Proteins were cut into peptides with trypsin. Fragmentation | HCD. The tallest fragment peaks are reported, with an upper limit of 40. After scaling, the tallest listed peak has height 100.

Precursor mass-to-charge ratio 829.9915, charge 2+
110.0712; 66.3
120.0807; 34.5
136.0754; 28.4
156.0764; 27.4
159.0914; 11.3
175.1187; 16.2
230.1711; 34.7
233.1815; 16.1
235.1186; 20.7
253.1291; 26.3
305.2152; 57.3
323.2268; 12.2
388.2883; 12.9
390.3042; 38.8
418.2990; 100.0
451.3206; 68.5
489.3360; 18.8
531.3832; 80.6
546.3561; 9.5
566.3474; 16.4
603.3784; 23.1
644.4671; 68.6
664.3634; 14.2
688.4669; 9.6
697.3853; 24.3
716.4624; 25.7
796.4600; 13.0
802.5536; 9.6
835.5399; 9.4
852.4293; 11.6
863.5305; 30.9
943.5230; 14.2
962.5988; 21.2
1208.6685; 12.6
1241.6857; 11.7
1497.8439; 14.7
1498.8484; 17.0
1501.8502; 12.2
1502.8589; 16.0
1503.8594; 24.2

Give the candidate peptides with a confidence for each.
[TMTpro]-IAGGLFVMDK[TMTpro] [almost certain, 99%]

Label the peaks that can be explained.
* 451.3206 = y1 +K[TMTpro]
* 566.3474 = y2 +D
* 697.3853 = y3 +M
* 796.4600 = y4 +V
* 943.5230 = y5 +F
* 1241.6857 = y9
* 418.2990 = b1 +[TMTpro]-I
* 489.3360 = b2 +A
* 546.3561 = b3 +G
* 603.3784 = b4 +G
* 716.4624 = b5 +L
* 863.5305 = b6 +F
* 962.5988 = b7 +V
* 1208.6685 = b9 +MD
* 390.3042 = a1
* 688.4669 = a5
* 835.5399 = a6
* 120.0807 = immonium F
* 305.2152 = tag ion

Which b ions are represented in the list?
b1, b2, b3, b4, b5, b6, b7 and b9.

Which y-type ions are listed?
y1, y2, y3, y4, y5 and y9.

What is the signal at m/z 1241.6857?
m/z 1241.6857 = y9; the last 9 residues (AGGLFVMDK), charge 1+.

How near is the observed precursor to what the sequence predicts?
Error -2.3 ppm vs. calculated m/z 829.9934.